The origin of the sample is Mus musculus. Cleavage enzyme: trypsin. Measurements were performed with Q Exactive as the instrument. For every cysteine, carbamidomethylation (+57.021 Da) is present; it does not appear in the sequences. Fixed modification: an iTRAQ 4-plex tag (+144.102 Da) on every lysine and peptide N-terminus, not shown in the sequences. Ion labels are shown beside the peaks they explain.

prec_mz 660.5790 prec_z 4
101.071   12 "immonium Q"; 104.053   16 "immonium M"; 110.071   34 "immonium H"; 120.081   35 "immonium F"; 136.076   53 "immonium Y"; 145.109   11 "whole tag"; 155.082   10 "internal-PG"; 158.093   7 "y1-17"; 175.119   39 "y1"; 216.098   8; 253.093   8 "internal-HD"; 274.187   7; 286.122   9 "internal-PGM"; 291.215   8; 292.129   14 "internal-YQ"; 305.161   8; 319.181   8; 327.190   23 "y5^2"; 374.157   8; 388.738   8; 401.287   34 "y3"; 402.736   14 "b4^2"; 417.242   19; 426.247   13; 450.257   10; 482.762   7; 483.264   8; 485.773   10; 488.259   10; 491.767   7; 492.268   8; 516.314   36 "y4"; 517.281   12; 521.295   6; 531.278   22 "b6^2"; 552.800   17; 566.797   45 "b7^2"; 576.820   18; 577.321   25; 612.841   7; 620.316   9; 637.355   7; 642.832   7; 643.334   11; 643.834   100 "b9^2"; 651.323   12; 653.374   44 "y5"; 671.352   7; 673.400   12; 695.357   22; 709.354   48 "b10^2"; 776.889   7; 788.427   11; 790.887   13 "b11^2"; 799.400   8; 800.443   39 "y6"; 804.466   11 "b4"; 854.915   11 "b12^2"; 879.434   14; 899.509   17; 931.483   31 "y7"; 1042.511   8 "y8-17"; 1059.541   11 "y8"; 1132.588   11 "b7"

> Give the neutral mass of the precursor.
M = (m/z − 1.00728) × 4 = 2638.287 Da.

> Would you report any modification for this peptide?
Modifications to report: none.

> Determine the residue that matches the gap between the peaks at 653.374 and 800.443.
The residue mass of phenylalanine (F) is 147.068, which matches the gap of 147.069.

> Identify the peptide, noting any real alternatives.
* LNCKPCAPGMYQMFHDLLR: firm

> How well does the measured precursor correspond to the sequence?
Error -0.6 ppm vs. calculated m/z 660.5794.

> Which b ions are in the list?
b4, b6, b7, b9, b10, b11 and b12.

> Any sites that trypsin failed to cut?
None present.

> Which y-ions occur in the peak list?
y1, y3, y4, y5, y6, y7 and y8.